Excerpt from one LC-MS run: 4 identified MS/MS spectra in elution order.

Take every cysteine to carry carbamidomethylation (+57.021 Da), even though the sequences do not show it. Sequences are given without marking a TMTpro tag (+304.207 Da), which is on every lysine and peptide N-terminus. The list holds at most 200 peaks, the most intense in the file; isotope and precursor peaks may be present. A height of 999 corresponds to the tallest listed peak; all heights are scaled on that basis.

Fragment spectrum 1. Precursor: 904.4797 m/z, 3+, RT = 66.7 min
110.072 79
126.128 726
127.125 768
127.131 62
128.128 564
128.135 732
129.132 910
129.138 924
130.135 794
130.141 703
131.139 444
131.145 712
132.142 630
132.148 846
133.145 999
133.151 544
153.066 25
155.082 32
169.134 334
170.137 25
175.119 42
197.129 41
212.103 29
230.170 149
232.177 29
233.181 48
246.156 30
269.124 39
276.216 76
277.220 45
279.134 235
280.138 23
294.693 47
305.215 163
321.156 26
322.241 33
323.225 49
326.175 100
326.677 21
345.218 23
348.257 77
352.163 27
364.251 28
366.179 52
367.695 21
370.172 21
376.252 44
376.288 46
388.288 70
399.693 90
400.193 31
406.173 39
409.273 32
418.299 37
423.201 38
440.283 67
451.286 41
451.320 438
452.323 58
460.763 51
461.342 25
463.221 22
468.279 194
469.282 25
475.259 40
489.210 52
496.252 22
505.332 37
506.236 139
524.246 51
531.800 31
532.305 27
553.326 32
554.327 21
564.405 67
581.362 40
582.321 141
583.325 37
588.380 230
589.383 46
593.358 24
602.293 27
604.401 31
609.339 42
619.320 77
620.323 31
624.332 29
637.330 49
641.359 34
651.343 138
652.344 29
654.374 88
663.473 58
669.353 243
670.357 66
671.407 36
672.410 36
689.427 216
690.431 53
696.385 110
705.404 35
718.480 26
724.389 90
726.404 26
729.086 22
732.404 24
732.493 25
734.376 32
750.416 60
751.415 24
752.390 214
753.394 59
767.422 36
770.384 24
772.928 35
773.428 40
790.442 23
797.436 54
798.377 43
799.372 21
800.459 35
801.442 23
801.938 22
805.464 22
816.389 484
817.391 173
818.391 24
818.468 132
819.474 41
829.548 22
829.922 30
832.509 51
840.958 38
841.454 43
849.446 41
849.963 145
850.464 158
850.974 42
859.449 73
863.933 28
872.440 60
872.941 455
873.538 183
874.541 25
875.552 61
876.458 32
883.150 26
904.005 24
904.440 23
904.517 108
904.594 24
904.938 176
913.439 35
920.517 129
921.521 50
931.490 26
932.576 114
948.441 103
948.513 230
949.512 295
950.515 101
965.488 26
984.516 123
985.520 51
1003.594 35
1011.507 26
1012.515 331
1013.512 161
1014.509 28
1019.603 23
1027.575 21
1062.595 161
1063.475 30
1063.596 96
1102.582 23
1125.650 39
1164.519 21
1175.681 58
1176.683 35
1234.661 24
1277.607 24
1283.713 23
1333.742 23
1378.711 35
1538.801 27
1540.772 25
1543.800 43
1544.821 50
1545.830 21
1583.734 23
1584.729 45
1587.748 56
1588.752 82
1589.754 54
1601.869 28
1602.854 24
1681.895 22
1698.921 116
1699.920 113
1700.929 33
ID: YNSM(ox)PVPGPNGTILMETHK with an M+1 precursor
Estimated probability: 0.99
Protein: High affinity copper uptake protein 1 (SLC31A1, O15431)
Protein's organism: Homo sapiens
Order not shown by the fragments: P9-N10, G11-T12
Ions assigned:
  110.072 immonium H
  126.128 reporter ion
  127.125 reporter ion
  127.131 reporter ion
  128.128 reporter ion
  128.135 reporter ion
  129.132 reporter ion
  129.138 reporter ion
  130.135 reporter ion
  130.141 reporter ion
  131.139 reporter ion
  131.145 reporter ion
  132.142 reporter ion
  132.148 reporter ion
  133.145 reporter ion
  133.151 reporter ion
  155.082 int(PG)
  169.134 int(PV-CO)
  170.137 int(PV-CO) 13C
  197.129 int(PV)
  212.103 int(PN)
  269.124 int(GPN)
  294.693 y2++
  305.215 intact tag
  345.218 y3++
  366.179 int(PGPN)
  370.172 int(PNGT)
  423.201 int(PGPNG)
  440.283 a1
  451.320 y1
  452.323 y1 13C
  468.279 b1
  469.282 b1 13C
  475.259 y5++
  524.246 int(PGPNGT)
  531.800 y6++
  532.305 y6++ 13C
  582.321 b2
  583.325 b2 13C
  588.380 y2
  589.383 y2 13C
  641.359 a3
  651.343 b3-H2O
  652.344 b3-H2O 13C
  669.353 b3
  670.357 b3 13C
  689.427 y3
  690.431 y3 13C
  752.390 b4-CH4SO
  753.394 b4-CH4SO 13C
  772.928 y11++
  773.428 y11++ 13C
  798.377 b4-H2O
  800.459 y4-H2O
  801.442 y12++
  801.938 y12++ 13C
  816.389 b4
  817.391 b4 13C
  818.391 b4 13C2
  818.468 y4
  819.474 y4 13C
  840.958 y13-H2O++
  841.454 y13-NH3++
  849.446 b5-CH4SO
  849.963 y13++
  850.464 y13++ 13C
  913.439 b5
  948.513 b6-CH4SO
  949.512 y5
  950.515 y5 13C
  984.516 a6
  985.520 a6 13C
  1012.515 b6
  1013.512 b6 13C
  1014.509 b6 13C2
  1062.595 y6
  1063.596 y6 13C
  1102.582 b8-CH4SO
  1175.681 y7
  1176.683 y7 13C
  1333.742 y9
  1601.869 y12
  1681.895 y13-NH3
  1698.921 y13
  1699.920 y13 13C
  1700.929 y13 13C2

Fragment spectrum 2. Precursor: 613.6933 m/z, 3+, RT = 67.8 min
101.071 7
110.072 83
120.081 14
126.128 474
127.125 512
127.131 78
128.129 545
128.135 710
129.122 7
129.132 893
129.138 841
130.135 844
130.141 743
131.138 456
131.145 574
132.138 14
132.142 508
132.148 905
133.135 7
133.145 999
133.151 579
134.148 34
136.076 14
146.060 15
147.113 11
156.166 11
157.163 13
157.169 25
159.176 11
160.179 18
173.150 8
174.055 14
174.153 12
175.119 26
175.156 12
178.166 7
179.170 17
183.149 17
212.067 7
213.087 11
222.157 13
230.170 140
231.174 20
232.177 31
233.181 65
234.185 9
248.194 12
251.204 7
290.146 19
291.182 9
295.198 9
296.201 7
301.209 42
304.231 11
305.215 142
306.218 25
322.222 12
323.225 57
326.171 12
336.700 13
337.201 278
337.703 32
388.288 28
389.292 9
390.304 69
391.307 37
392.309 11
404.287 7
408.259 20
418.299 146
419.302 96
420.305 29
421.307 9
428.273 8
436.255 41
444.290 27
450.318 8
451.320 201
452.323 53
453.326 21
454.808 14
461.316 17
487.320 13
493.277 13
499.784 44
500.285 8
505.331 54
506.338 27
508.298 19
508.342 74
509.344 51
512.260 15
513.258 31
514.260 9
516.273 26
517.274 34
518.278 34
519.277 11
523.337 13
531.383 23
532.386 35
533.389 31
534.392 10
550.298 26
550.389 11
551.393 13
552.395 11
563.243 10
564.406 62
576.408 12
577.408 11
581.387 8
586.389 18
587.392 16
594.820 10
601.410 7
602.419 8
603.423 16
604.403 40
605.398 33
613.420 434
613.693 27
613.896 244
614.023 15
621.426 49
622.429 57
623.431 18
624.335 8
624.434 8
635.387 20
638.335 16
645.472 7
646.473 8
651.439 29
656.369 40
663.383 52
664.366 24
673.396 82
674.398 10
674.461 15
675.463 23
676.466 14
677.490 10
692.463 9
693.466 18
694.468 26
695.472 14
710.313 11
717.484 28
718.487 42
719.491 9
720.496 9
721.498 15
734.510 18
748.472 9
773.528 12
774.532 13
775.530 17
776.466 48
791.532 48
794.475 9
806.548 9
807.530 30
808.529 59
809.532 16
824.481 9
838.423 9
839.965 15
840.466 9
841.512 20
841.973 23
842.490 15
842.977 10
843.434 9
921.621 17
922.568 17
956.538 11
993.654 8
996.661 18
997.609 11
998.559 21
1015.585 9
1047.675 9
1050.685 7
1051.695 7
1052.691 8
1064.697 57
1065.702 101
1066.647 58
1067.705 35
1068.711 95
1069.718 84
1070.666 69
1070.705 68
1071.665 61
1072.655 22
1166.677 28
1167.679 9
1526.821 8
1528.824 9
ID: RPDPIDW(kyn)SLK
Estimated probability: 0.90
Protein: Glycine amidinotransferase, mitochondrial (GATM, P50440)
Protein's organism: Homo sapiens
Order not shown by the fragments: P2-D3, P4-I5
Ions assigned:
  126.128 reporter ion
  127.125 reporter ion
  127.131 reporter ion
  128.129 reporter ion
  128.135 reporter ion
  129.132 reporter ion
  129.138 reporter ion
  130.135 reporter ion
  130.141 reporter ion
  131.138 reporter ion
  131.145 reporter ion
  132.138 reporter ion
  132.142 reporter ion
  132.148 reporter ion
  133.145 reporter ion
  133.151 reporter ion
  134.148 reporter ion
  305.215 intact tag
  306.218 intact tag 13C
  326.171 int(DPI)
  337.201 b3++
  337.703 b3++ 13C
  451.320 y1
  452.323 y1 13C
  453.326 y1 13C2
  461.316 b1
  499.784 b6++
  500.285 b6++ 13C
  564.406 y2
  594.820 b7++
  613.693 p+++
  614.023 p+++ 13C
  638.335 b8++
  651.439 y3
  656.369 b3-NH3
  673.396 b3
  674.398 b3 13C
  824.481 y4-NH3
  841.512 y4
  956.538 y5
  998.559 b6
  1166.677 y7
  1167.679 y7 13C

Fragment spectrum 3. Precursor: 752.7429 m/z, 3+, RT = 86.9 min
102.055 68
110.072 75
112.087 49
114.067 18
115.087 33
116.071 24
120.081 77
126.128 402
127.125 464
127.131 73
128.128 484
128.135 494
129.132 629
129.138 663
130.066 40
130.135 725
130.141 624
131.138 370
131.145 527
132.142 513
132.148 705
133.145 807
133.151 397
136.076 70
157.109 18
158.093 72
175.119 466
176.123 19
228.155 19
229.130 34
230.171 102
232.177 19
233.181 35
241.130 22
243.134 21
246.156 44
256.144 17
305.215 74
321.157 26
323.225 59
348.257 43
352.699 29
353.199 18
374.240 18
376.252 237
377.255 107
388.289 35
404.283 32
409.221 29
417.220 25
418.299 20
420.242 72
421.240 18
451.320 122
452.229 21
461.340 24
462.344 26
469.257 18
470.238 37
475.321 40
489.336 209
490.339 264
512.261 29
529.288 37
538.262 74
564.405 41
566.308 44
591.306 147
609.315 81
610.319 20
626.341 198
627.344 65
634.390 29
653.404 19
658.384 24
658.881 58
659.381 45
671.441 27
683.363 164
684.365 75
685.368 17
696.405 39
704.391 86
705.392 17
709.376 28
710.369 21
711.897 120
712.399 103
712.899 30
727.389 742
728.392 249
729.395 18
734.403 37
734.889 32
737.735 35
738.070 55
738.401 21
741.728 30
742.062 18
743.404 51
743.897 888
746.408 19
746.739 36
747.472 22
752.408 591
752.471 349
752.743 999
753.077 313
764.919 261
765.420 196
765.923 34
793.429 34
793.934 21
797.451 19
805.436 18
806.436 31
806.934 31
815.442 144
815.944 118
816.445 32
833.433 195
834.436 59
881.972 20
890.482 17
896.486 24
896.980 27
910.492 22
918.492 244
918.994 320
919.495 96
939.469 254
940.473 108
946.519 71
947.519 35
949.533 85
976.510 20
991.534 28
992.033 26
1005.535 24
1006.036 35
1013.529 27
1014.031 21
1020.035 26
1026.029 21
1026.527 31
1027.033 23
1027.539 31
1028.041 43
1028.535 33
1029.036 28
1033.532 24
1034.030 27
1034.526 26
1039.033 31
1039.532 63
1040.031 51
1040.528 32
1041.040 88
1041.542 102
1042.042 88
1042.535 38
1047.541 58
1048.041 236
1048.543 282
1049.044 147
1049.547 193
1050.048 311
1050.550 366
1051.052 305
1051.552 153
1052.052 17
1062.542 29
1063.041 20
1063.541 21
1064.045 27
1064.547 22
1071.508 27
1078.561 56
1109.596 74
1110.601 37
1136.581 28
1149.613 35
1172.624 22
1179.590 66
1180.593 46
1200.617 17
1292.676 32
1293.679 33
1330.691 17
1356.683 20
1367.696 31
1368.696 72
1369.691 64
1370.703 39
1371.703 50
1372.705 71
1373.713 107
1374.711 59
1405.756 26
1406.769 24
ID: DGNLELLTRPDTPPWAR with an M+1 precursor
Estimated probability: 0.99
Protein: E3 ubiquitin-protein ligase RNF213 (RNF213, Q63HN8)
Protein's organism: Homo sapiens
Order not shown by the fragments: G2-N3, L7-R9, P10-D11, P14-W15
Ions assigned:
  102.055 immonium E
  112.087 immonium R-NH3
  126.128 reporter ion
  127.125 reporter ion
  127.131 reporter ion
  128.128 reporter ion
  128.135 reporter ion
  129.132 reporter ion
  129.138 reporter ion
  130.135 reporter ion
  130.141 reporter ion
  131.138 reporter ion
  131.145 reporter ion
  132.142 reporter ion
  132.148 reporter ion
  133.145 reporter ion
  133.151 reporter ion
  157.109 y1-H2O
  158.093 y1-NH3
  175.119 y1
  176.123 y1 13C
  229.130 y2-NH3
  243.134 int(LE)
  246.156 y2
  305.215 intact tag
  420.242 b1
  452.229 int(PPWA)
  470.238 y8++
  512.261 y4-NH3
  529.288 y4
  591.306 b3
  609.315 y5-NH3
  610.319 y5-NH3 13C
  626.341 y5
  627.344 y5 13C
  658.881 b9++
  659.381 b9++ 13C
  704.391 b4
  705.392 b4 13C
  709.376 y6-H2O
  710.369 y6-NH3
  711.897 y12++
  712.399 y12++ 13C
  712.899 y12++ 13C2
  727.389 y6
  728.392 y6 13C
  729.395 y6 13C2
  746.408 p-H2O+++
  746.739 p-NH3+++
  752.408 p+++
  752.743 p+++ 13C
  753.077 p+++ 13C2
  764.919 b11++
  765.420 b11++ 13C
  765.923 b11++ 13C2
  805.436 a5
  806.436 b12-H2O++
  806.934 b12-H2O++ 13C
  815.442 b12++
  815.944 b12++ 13C
  816.445 b12++ 13C2
  833.433 b5
  834.436 b5 13C
  918.492 y16++
  918.994 y16++ 13C
  919.495 y16++ 13C2
  939.469 y8
  940.473 y8 13C
  946.519 b6
  947.519 b6 13C
  1005.535 b15++
  1006.036 b15++ 13C
  1179.590 y10-NH3
  1180.593 y10-NH3 13C
  1292.676 y11-NH3
  1293.679 y11-NH3 13C
  1405.756 y12-NH3
  1406.769 y12-NH3 13C

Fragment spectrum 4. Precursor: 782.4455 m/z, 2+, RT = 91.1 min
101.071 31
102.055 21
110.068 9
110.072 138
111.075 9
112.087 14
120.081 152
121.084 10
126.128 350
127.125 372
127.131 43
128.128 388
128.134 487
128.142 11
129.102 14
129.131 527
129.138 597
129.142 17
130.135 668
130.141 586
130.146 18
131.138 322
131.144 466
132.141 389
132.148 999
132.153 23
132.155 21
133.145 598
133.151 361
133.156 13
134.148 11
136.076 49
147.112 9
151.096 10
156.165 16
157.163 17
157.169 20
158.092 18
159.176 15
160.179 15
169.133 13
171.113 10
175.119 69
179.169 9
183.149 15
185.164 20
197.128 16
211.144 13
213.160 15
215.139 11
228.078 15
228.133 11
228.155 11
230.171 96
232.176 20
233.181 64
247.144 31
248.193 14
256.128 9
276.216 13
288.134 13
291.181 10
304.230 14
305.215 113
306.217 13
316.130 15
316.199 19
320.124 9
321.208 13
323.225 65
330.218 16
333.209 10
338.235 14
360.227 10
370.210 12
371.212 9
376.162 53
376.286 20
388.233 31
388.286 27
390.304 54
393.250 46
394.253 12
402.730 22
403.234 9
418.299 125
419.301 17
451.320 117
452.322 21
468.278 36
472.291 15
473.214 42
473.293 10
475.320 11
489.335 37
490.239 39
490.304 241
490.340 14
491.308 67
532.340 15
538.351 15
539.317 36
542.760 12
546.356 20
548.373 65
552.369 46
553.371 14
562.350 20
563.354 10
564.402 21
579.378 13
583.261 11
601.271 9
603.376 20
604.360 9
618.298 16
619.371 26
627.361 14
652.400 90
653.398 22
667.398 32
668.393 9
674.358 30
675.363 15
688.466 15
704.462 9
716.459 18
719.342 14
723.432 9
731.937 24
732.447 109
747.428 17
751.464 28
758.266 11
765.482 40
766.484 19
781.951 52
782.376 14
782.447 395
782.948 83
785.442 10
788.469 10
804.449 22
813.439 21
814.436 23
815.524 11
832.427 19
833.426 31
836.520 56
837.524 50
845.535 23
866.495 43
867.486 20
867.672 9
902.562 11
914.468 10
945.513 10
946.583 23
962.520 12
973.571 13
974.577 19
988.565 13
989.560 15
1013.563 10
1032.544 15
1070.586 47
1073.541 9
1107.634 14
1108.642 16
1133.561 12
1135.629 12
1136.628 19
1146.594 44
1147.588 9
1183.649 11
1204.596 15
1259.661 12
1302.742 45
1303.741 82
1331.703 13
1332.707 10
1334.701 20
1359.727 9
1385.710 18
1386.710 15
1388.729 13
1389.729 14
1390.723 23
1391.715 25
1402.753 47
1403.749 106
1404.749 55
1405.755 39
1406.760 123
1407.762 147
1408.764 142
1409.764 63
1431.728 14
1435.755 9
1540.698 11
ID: LNSILTQPW(diox)R
Estimated probability: 0.90
Protein: Protein virilizer homolog (VIRMA, Q69YN4)
Protein's organism: Homo sapiens
Order not shown by the fragments: P8-W9
Ions assigned:
  101.071 immonium Q
  112.087 immonium R-NH3
  126.128 reporter ion
  127.125 reporter ion
  127.131 reporter ion
  128.128 reporter ion
  128.134 reporter ion
  128.142 reporter ion
  129.131 reporter ion
  129.138 reporter ion
  129.142 reporter ion
  130.135 reporter ion
  130.141 reporter ion
  130.146 reporter ion
  131.138 reporter ion
  131.144 reporter ion
  132.141 reporter ion
  132.148 reporter ion
  132.153 reporter ion
  133.145 reporter ion
  133.151 reporter ion
  133.156 reporter ion
  134.148 reporter ion
  158.092 y1-NH3
  175.119 y1
  305.215 intact tag
  306.217 intact tag 13C
  376.162 y2-NH3
  390.304 a1
  418.299 b1
  419.301 b1 13C
  473.214 y3-NH3
  490.239 y3
  532.340 b2
  601.271 y4-NH3
  618.298 y4
  619.371 b3
  704.462 a4
  719.342 y5
  732.447 b4
  782.447 p++
  782.948 p++ 13C
  814.436 y6-H2O
  832.427 y6
  845.535 b5
  945.513 y7
  946.583 b6
  1032.544 y8
  1146.594 y9
  1147.588 y9 13C

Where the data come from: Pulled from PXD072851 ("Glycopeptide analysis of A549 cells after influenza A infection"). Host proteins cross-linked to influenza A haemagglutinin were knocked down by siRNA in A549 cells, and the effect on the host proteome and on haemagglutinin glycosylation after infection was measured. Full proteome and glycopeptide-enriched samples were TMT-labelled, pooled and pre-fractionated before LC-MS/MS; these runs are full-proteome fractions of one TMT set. The sample: organism: Homo sapiens; influenza A virus; strain: A549; material: cells; fraction: F13. The digestion used trypsin. The spectra were recorded with HCD fragmentation.